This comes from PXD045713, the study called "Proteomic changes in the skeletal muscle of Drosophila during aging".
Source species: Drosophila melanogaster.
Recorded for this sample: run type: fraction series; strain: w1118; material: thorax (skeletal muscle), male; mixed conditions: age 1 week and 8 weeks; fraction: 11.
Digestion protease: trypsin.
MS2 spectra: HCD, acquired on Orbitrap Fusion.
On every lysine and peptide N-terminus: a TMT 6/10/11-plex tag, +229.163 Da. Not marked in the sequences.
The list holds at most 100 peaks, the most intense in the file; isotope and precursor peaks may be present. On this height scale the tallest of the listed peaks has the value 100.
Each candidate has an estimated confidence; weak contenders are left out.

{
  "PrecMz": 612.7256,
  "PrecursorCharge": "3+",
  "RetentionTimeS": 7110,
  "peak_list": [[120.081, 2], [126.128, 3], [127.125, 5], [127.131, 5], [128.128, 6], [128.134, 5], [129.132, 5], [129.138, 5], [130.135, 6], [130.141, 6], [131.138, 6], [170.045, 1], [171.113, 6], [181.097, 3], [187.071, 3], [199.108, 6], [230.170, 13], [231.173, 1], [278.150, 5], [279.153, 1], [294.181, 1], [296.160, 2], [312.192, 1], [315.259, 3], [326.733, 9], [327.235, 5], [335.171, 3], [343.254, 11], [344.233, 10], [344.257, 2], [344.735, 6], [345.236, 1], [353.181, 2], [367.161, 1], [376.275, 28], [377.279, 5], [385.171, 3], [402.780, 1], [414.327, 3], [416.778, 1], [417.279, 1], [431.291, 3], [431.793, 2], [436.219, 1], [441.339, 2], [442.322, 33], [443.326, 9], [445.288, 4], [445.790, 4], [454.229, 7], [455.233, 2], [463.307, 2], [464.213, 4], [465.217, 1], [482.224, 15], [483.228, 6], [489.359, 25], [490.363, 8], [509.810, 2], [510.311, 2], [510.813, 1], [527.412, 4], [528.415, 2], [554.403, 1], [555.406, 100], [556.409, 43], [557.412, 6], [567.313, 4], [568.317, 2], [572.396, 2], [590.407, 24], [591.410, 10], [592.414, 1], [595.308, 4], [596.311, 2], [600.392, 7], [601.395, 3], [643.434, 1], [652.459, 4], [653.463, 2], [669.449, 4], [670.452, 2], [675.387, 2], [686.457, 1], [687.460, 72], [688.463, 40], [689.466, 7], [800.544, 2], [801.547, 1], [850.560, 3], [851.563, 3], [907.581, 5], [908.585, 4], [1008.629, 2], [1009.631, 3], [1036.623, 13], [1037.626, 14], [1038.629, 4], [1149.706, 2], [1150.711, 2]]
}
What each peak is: 376.28 y1 +K | 489.36 y2 +L | 590.41 y3 +T | 687.46 y4 +P | 344.23 y4++ | 800.54 y5 +L | 343.25 b1 +L | 442.32 b2 +V | 555.41 b3 +L | 652.46 b4 +P | 850.56 b6 +PT | 907.58 b7 +G | 1036.62 b8 +E | 1149.71 b9 +L | 572.40 y3-H2O | 669.45 y4-H2O | 315.26 a1 | 414.33 a2 | 527.41 a3 | 1008.63 a8 | 171.11 int(PT-CO) | 181.10 int(PT-H2O) | 187.07 int(GE) | 199.11 int(PT) | 278.15 int(PPT-H2O) | 294.18 int(LPT-H2O) | 296.16 int(PPT) | 312.19 int(LPT) | 353.18 int(PPTG) | 385.17 int(PTGE) | 482.22 int(PPTGE) | 595.31 int(PPTGEL) | 230.17 whole tag | 126.13 reporter | 127.13 reporter | 127.13 reporter | 128.13 reporter | 128.13 reporter | 129.13 reporter | 129.14 reporter | 130.14 reporter | 130.14 reporter | 131.14 reporter | 231.17 whole tag 13C | 279.15 int(PPT-H2O) 13C | 344.26 b1 13C | 344.74 y4++ 13C | 345.24 y4++ 13C2 | 377.28 y1 13C | 443.33 b2 13C | 483.23 int(PPTGE) 13C | 490.36 y2 13C | 528.42 a3 13C | 556.41 b3 13C | 557.41 b3 13C2 | 591.41 y3 13C | 592.41 y3 13C2 | 596.31 int(PPTGEL) 13C | 653.46 b4 13C | 670.45 y4-H2O 13C | 688.46 y4 13C | 689.47 y4 13C2 | 801.55 y5 13C | 851.56 b6 13C | 908.59 b7 13C | 1037.63 b8 13C | 1038.63 b8 13C2
Candidate peptides:
* LVLPPTGELPTLK - near certain
PTMs: only the fixed ones
Chemical formula: C81[13C]8H152N16[15N]2O22
Mass error: +0.7 ppm
Matched intensity: 88%
Protein: ArfGAP with SH3 domain, ANK repeat and PH domain-containing protein (Asap, A1Z7A6)
Position in protein: 971-983
Protein's organism: Drosophila melanogaster